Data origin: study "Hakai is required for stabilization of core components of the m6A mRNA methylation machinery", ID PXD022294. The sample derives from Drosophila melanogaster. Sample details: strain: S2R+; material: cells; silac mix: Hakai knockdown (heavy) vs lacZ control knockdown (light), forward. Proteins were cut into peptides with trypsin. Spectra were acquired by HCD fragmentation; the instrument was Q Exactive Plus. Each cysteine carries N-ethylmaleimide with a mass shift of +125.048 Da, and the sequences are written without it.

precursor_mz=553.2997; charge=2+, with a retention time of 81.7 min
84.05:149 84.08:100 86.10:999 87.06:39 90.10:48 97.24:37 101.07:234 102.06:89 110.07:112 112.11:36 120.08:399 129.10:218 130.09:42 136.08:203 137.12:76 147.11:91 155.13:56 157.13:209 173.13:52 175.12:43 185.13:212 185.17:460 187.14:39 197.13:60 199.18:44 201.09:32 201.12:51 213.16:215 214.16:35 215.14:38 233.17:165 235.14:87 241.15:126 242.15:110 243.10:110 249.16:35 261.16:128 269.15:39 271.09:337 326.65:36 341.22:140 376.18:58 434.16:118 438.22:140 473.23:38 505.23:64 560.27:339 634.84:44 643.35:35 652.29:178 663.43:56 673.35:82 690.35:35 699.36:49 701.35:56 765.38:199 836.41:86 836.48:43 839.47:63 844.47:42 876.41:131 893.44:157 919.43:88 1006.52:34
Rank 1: VLQLFEDNK, probability 99%
Modifications: none
Elemental formula: C50H80N12O16
Calculated monoisotopic mass: 1104.5815 Da
Intensity explained: 56%
Cleavages seen: 8 of 8
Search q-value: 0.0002
Neutral mass: 1104.585 Da
Ion assignments: Imm-E-H2O = 84.05, Imm-K-NH3 = 84.08, Imm-L/I = 86.10, Imm-N = 87.06, Imm-Q = 101.07, Imm-E = 102.06, Imm-F = 120.08, y1-H2O = 129.10, y1-NH3 = 130.09, y1 = 147.11, a2 = 185.17, b2 = 213.16, int(LQ-CO) = 214.16, int(LQ) = 242.15, y2 = 261.16, y5²⁺ = 326.65, b3 = 341.22, y3 = 376.18, y7-H2O²⁺ = 438.22, y4 = 505.23, y5 = 652.29, y6 = 765.38, y7-NH3 = 876.41, y7 = 893.44, y8 = 1006.52